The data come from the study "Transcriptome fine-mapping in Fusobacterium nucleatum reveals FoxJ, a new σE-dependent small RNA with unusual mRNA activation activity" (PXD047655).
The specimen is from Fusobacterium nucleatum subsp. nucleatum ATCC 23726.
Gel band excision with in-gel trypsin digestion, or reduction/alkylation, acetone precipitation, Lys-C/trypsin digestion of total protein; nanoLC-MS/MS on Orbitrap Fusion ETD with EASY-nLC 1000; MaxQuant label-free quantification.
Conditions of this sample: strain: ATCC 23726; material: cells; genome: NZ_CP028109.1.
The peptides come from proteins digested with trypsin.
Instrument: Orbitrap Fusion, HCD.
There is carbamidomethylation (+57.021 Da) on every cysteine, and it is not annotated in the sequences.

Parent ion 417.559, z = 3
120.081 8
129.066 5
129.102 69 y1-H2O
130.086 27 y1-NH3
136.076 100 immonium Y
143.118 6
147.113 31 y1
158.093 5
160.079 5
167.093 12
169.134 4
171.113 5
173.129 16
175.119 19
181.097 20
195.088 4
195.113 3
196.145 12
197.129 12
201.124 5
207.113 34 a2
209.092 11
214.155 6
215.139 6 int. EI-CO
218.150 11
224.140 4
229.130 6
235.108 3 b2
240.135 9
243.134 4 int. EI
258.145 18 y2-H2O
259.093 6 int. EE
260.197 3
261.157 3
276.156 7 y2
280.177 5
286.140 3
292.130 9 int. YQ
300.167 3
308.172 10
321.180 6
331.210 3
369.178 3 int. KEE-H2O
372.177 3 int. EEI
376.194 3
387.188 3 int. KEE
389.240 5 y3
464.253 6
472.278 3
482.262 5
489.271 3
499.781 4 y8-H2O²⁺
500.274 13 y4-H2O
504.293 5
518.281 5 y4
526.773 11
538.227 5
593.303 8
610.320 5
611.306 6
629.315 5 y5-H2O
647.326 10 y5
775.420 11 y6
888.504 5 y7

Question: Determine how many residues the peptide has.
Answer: The peptide is 10 residues long.

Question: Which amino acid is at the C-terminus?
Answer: That is lysine (K).

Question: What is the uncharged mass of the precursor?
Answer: 1249.655 Da, from (m/z − 1.00728) × 3.

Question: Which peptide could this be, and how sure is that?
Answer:
#1 AYQIKEEIEK: almost certain, 99%

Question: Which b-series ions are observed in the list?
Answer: b2.

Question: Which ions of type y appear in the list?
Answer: y1, y2, y3, y4, y5, y6 and y7.

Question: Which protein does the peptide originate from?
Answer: Ribonuclease Y (rny, Q8RHT2), residues 61 to 70.